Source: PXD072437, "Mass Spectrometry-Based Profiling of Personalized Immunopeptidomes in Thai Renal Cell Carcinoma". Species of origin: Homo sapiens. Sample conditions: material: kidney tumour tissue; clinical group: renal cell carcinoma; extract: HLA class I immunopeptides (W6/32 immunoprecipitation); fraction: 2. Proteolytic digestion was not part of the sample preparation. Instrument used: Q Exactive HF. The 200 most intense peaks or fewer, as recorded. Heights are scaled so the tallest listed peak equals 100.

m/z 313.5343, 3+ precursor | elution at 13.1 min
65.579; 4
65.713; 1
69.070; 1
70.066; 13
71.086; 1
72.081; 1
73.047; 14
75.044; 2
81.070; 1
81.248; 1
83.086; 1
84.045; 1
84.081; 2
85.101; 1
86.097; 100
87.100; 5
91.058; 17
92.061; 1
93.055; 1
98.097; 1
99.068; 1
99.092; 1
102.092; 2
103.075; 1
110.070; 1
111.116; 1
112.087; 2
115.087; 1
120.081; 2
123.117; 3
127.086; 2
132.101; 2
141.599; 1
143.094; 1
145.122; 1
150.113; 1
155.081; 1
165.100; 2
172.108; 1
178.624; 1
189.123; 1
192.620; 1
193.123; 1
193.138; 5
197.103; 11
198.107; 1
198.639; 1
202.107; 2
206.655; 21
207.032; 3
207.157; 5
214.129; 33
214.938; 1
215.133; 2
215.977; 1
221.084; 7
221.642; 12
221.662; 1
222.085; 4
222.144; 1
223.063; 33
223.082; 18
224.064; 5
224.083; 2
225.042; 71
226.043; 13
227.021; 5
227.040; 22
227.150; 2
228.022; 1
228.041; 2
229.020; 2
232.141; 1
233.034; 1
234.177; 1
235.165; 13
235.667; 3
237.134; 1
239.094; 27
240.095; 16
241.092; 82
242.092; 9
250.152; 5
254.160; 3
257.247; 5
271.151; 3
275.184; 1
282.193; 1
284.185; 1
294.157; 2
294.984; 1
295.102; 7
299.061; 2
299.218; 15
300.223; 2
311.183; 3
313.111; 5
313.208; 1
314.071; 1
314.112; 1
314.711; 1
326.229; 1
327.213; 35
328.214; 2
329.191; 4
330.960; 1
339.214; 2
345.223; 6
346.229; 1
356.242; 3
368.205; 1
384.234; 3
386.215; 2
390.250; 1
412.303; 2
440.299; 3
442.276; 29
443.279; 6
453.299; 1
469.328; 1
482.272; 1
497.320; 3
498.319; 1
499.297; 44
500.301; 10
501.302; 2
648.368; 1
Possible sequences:
1. GRILGPRGL (confidence 0.99)
Mods: none
Error: -1.1 ppm
Cleavages seen: 7 of 8
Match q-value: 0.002
Source protein: KH domain-containing RNA-binding protein QKI (QKI, Q96PU8)
Protein's organism: Homo sapiens
Neutral mass: 937.581 Da
Order not fixed by the main ion series: G1-R2
Identified fragments: 86.097 immonium L/I | 499.297 y5 | 327.213 b3 | 214.129 b2 | 442.276 y4 | 299.218 a3 | 70.066 immonium P | 221.642 y4^2+ | 197.103 b2-17 | 500.301 y5 13C | 443.279 y4 13C | 345.223 y3 | 87.100 immonium L/I 13C | 250.152 y5^2+ | 497.320 b5 | 254.160 int(PR) | 440.299 b4 | 311.183 int(GPR) | 328.214 b3 13C | 412.303 a4 | 127.086 int(GP-28) | 300.223 a3 13C | 215.133 b2 13C | 112.087 immonium R-17 | 501.302 y5 13C2 | 132.101 y1 | 498.319 b5 13C | 482.272 y5-17 | 155.081 int(GP) | 198.107 b2-17 13C | 222.144 y4^2+ 13C | 368.205 int(GPRG) | 189.123 y2 | 346.229 y3 13C